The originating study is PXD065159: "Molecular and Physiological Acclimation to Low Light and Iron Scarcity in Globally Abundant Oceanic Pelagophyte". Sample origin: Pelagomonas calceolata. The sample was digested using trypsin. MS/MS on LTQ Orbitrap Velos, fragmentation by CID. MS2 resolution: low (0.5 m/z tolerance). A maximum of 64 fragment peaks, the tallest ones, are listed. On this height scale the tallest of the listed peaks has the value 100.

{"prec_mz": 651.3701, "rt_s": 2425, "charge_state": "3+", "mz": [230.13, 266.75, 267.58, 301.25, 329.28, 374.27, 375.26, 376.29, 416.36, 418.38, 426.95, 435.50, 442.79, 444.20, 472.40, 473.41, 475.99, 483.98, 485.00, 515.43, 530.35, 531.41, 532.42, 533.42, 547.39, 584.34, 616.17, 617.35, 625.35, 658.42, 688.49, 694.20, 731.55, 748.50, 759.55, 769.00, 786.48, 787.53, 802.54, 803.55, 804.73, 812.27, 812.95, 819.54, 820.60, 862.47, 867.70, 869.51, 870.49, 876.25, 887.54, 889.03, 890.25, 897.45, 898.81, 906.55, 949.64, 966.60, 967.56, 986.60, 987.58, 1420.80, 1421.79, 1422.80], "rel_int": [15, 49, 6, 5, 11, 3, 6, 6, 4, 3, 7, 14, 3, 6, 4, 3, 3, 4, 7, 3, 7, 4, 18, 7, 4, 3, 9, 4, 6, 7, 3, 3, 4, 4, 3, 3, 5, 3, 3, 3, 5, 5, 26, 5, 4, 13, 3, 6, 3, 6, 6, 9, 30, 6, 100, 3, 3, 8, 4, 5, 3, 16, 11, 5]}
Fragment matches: 532.42 is y2 +K[TMT6plex]R, 266.75 is y2(2+), 748.50 is y4 +TD, 819.54 is y5 +A, 966.60 is y6 +F, 483.98 is y6(2+), 769.00 is y11(2+), 329.28 is b1 +[TMT6plex]-V, 416.36 is b2 +S, 530.35 is b3 +N, 658.42 is b4 +Q, 786.48 is b5 +Q, 887.54 is b6 +T, 986.60 is b7 +V, 1420.80 is b11, 515.43 is y2-NH3, 731.55 is y4-NH3, 802.54 is y5-NH3, 869.51 is b6-H2O, 435.50 is b6-H2O(2+), 301.25 is a1, 787.53 is b5 isotope, 967.56 is y6 isotope, 987.58 is b7 isotope, 1421.79 is b11 isotope
Putative peptide: [TMT6plex]-VSNQQTVFATDK[TMT6plex]R, confident, 99%
Precursor mass error: -0.4 ppm; Matched intensity: 38%; Cleavages seen: 10 of 12; Protein: Uncharacterized protein (PECAL_3P15060, A0A8J2WWR2); Position in protein: 181-193; Taxon: Pelagomonas calceolata; Neutral mass: 1951.088 Da; Order not fixed by the main ion series: T10-D11, K12-R13